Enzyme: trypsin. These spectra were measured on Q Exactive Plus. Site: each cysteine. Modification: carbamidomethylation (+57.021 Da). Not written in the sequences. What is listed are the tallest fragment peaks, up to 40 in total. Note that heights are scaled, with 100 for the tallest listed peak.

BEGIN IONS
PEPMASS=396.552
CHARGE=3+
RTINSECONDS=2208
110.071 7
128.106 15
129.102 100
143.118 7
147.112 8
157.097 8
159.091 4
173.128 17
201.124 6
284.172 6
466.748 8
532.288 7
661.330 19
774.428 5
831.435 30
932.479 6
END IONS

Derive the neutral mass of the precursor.
1186.634 Da, calculated as (m/z − 1.00728) × 3.

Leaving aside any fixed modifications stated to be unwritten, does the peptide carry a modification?
No, nothing to report.

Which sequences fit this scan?
GVVTGIETFHK
Assignment confidence: very high

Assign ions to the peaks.
Imm-H (110.071), a(2) (129.102), y(1) (147.112), b(2) (157.097), int VT-28 (173.128), int VT (201.124), y(2) (284.172), y(8)^2 (466.748), y(4) (532.288), y(5) (661.330), y(7) (831.435), y(8) (932.479)

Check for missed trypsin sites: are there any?
Count: 0.

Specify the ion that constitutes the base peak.
The m/z 129.102 peak is a(2), meaning the first 2 residues (GV), charge 1+, minus CO.